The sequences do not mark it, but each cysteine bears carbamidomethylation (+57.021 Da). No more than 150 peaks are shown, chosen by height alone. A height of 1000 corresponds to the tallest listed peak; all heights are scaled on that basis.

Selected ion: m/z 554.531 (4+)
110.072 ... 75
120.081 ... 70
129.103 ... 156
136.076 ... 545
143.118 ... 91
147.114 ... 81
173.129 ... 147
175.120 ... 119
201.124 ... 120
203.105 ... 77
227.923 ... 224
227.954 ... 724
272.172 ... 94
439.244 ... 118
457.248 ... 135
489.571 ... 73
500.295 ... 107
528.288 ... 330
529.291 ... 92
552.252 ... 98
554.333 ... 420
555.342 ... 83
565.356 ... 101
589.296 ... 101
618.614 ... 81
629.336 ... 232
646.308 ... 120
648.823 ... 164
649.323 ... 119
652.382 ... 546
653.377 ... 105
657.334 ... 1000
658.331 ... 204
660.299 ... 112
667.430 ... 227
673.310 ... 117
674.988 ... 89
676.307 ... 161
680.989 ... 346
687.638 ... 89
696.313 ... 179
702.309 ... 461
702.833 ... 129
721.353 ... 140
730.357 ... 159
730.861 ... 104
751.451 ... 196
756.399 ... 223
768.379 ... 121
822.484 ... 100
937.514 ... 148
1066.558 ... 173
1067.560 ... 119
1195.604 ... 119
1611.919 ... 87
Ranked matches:
1) RGGVSAEVYTEEDAVSYVRK, confident, 99%
Chemical formula: C95H151N27O34
Share of listed intensity explained: 51%
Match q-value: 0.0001
Peak labels: y(1)-H2O at 129.103 | Imm-Y at 136.076 | y(1) at 147.114 | b(5)-H2O at 439.244 | b(5) at 457.248 | a(6) at 500.295 | b(6) at 528.288 | b(6) 13C at 529.291 | y(4) at 565.356 | y(10)-H2O 2+ at 589.296 | a(7) at 629.336 | y(11) 2+ at 648.823 | y(11) 2+ 13C at 649.323 | y(5) at 652.382 | b(7) at 657.334 | y(12)-H2O 2+ at 721.353 | y(12) 2+ at 730.357 | y(12) 2+ 13C at 730.861 | y(6) at 751.451 | b(8) at 756.399 | y(7) at 822.484 | y(8) at 937.514 | y(9) at 1066.558 | y(9) 13C at 1067.560 | y(10) at 1195.604

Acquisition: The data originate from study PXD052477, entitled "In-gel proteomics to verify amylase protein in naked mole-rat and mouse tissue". Species in the dataset: Mus musculus and Heterocephalus glaber. Sample conditions: extract: in-gel tryptic digest. The protease used was trypsin. Acquisition details: instrument Orbitrap Exploris 480, fragmentation HCD.